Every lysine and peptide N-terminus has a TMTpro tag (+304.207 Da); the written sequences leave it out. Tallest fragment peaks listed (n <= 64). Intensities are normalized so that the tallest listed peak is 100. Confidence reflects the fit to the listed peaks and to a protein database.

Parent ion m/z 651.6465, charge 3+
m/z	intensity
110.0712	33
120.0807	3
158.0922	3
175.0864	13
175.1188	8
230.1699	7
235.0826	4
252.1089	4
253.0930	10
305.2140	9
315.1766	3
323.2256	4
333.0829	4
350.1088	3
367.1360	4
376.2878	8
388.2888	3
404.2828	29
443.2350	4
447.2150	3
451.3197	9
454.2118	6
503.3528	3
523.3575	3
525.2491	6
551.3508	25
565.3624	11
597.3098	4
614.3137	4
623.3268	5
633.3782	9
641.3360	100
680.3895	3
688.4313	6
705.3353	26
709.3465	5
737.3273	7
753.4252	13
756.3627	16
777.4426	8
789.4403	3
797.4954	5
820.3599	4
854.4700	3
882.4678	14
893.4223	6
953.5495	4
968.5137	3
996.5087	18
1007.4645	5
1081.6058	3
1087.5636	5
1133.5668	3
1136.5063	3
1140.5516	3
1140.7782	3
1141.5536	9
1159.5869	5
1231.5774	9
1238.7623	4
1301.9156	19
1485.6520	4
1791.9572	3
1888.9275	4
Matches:
#1 VFW[+15.9949]ENHDPTQGM[+15.9949]R - 0.75
#2 VFW[+15.9949]ENHDP[+15.9949]TQGMR - 0.15
Organism: Mus musculus | Precursor neutral mass: 1951.918 Da
Interpreted peaks, assuming the first:
ion	m/z
H immonium	110.0712
F immonium	120.0807
y1-NH3	158.0922
y1	175.1188
intact tag	305.2140
y3-CH4SO	315.1766
internal NHD	367.1360
a1	376.2878
b1	404.2828
y4-CH4SO	443.2350
a2	523.3575
b2	551.3508
y6-CH4SO	641.3360
y6	705.3353
b3	753.4252
y7-CH4SO	756.3627
y7	820.3599
a4	854.4700
b4	882.4678
y8-CH4SO	893.4223
a5	968.5137
b5	996.5087
y9-CH4SO	1007.4645
b6	1133.5668
y10-CH4SO	1136.5063
b7-NH3	1231.5774
y12-CH4SO	1485.6520

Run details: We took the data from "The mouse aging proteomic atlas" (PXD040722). The sample derives from Mus musculus. Recorded for this sample: strain: C57BL/6J; genotype: wild type; mixed in run: ages 6, 15, 24 and 30 months. The digestion used trypsin. The data come from Orbitrap Fusion Lumos.